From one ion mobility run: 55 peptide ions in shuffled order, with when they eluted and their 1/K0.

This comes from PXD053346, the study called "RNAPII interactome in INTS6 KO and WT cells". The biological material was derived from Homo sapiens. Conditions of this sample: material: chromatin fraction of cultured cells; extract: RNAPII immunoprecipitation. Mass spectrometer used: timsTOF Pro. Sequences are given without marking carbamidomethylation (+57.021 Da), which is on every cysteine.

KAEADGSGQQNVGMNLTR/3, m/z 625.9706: 13.6 min, 1/K0 0.804
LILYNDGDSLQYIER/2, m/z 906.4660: 31.8 min, 1/K0 1.087
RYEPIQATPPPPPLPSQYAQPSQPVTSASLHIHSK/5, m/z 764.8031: 25.2 min, 1/K0 0.975
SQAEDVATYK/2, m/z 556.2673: 10.9 min, 1/K0 0.829
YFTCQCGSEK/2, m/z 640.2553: 10.7 min, 1/K0 0.886
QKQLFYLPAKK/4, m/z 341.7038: 17.3 min, 1/K0 0.699
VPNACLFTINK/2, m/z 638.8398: 26.7 min, 1/K0 0.919
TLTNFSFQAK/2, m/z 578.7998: 6.7 min, 1/K0 0.850
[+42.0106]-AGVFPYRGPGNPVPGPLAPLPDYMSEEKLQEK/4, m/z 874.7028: 39.2 min, 1/K0 1.093
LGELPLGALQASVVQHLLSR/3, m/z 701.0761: 42.7 min, 1/K0 0.889
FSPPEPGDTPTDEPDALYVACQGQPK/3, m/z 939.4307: 28.8 min, 1/K0 1.075
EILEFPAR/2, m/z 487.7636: 25.7 min, 1/K0 0.805
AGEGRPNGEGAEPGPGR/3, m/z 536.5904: 6.8 min, 1/K0 0.781
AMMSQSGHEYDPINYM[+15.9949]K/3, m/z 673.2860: 18.5 min, 1/K0 0.819
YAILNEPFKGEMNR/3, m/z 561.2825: 24.4 min, 1/K0 0.838
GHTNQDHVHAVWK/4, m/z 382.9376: 8.1 min, 1/K0 0.708
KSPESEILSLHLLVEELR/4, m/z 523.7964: 39.6 min, 1/K0 0.773
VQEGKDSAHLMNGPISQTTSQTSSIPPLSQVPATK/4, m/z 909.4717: 25.4 min, 1/K0 0.955
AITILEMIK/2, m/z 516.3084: 37.6 min, 1/K0 0.834
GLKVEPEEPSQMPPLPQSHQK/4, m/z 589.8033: 19.7 min, 1/K0 0.857
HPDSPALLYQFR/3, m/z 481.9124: 26.4 min, 1/K0 0.805
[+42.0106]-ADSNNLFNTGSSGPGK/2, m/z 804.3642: 21.2 min, 1/K0 1.035
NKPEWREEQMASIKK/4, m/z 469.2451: 12.3 min, 1/K0 0.738
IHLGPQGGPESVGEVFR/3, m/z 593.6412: 26.4 min, 1/K0 0.831
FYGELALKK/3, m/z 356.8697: 18.8 min, 1/K0 0.681
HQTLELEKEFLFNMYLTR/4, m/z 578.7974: 37.3 min, 1/K0 0.843
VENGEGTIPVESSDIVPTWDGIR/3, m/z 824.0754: 35.2 min, 1/K0 0.947
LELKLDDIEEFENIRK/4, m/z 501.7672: 32.5 min, 1/K0 0.800
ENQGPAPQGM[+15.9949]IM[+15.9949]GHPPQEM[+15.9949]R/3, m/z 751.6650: 11.3 min, 1/K0 0.859
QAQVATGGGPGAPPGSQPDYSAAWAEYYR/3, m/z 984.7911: 30.1 min, 1/K0 1.049
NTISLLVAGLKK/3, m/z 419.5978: 30.1 min, 1/K0 0.749
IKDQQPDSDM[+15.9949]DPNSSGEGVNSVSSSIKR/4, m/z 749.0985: 13.5 min, 1/K0 0.927
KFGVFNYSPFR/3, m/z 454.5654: 29.9 min, 1/K0 0.750
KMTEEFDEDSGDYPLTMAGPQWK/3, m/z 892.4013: 30.5 min, 1/K0 0.975
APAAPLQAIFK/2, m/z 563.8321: 32.3 min, 1/K0 0.887
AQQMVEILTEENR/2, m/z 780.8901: 26.5 min, 1/K0 0.987
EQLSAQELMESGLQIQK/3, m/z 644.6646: 33.1 min, 1/K0 0.899
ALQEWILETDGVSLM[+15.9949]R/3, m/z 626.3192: 36.8 min, 1/K0 0.869
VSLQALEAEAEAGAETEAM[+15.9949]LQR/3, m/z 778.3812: 38.3 min, 1/K0 1.011
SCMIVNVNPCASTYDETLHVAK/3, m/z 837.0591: 27.3 min, 1/K0 0.966
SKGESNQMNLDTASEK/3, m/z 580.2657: 10.2 min, 1/K0 0.775
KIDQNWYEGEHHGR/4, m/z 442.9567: 11.0 min, 1/K0 0.711
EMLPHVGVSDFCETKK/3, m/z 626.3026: 21.7 min, 1/K0 0.884
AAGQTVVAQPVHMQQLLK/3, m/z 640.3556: 24.6 min, 1/K0 0.879
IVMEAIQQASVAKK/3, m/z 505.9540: 19.4 min, 1/K0 0.781
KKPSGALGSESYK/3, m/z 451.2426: 6.9 min, 1/K0 0.728
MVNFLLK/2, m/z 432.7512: 29.8 min, 1/K0 0.766
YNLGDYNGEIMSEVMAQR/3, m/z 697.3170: 35.3 min, 1/K0 0.933
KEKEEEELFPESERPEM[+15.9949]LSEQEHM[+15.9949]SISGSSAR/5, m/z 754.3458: 18.4 min, 1/K0 0.950
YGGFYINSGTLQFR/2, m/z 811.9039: 33.5 min, 1/K0 1.042
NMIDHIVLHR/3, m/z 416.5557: 21.1 min, 1/K0 0.708
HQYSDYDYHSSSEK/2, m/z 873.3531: 8.7 min, 1/K0 1.039
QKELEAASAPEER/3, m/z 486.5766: 9.5 min, 1/K0 0.749
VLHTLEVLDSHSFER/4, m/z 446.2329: 24.8 min, 1/K0 0.791
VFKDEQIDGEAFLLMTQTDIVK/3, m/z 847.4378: 40.2 min, 1/K0 0.960